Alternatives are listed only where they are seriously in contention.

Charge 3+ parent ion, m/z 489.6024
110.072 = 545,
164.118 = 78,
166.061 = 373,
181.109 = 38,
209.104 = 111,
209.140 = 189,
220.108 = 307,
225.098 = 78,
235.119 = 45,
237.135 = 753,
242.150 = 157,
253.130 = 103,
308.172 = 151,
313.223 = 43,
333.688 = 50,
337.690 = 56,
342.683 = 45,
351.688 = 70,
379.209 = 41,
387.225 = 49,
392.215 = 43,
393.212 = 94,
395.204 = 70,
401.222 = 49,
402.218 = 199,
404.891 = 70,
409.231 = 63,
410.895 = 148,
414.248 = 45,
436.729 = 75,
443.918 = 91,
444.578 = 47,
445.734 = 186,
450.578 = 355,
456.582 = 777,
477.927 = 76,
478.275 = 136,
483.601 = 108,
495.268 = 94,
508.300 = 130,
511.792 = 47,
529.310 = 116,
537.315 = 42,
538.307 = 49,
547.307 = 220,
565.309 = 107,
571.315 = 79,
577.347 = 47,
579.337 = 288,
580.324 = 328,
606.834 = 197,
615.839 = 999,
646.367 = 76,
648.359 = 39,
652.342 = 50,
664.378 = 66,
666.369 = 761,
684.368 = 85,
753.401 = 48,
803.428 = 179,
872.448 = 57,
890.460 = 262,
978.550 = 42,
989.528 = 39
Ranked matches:
#1 VHAGLVSHSAVRPH: 99%
Mods: none; Molecular formula: C64H103N23O17; Theoretical neutral mass: 1465.7902 Da; Mass error: -3.3 ppm; Protein match: Transmembrane protease serine 5 (TMPRSS5, Q9H3S3); Measured neutral mass: 1465.785 Da
Fragment ions:
110.072 = 545 [immonium H],
164.118 = 78 [none],
166.061 = 373 [none],
181.109 = 38 [internal HA-CO],
209.104 = 111 [internal HA],
209.140 = 189 [a2],
220.108 = 307 [none],
225.098 = 78 [internal SH],
235.119 = 45 [y2-H2O],
237.135 = 753 [b2],
242.150 = 157 [internal AGL],
253.130 = 103 [y2],
308.172 = 151 [b3],
313.223 = 43 [none],
333.688 = 50 [y6^2+],
337.690 = 56 [none],
342.683 = 45 [none],
351.688 = 70 [none],
379.209 = 41 [internal HAGL],
387.225 = 49 [none],
392.215 = 43 [b8-H2O^2+],
393.212 = 94 [y7-H2O^2+],
395.204 = 70 [internal HSAV],
401.222 = 49 [b8^2+],
402.218 = 199 [y7^2+],
404.891 = 70 [none],
409.231 = 63 [y3],
410.895 = 148 [y12^3+],
414.248 = 45 [internal SAVR],
436.729 = 75 [y8-H2O^2+],
443.918 = 91 [none],
444.578 = 47 [none],
445.734 = 186 [y8^2+],
450.578 = 355 [none],
456.582 = 777 [y13^3+],
477.927 = 76 [none],
478.275 = 136 [b5],
483.601 = 108 [precursor-H2O^3+],
495.268 = 94 [y9^2+],
508.300 = 130 [y4],
511.792 = 47 [none],
529.310 = 116 [none],
537.315 = 42 [none],
538.307 = 49 [none],
547.307 = 220 [none],
565.309 = 107 [none],
571.315 = 79 [y11-H2O^2+],
577.347 = 47 [b6],
579.337 = 288 [y5],
580.324 = 328 [y11^2+],
606.834 = 197 [y12-H2O^2+],
615.839 = 999 [y12^2+],
646.367 = 76 [b7-H2O],
648.359 = 39 [y6-H2O],
652.342 = 50 [none],
664.378 = 66 [b7],
666.369 = 761 [y6],
684.368 = 85 [y13^2+],
753.401 = 48 [none],
803.428 = 179 [y7],
872.448 = 57 [y8-H2O],
890.460 = 262 [y8],
978.550 = 42 [none],
989.528 = 39 [y9]

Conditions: Derived from Homo sapiens. Fragment ions were generated by HCD.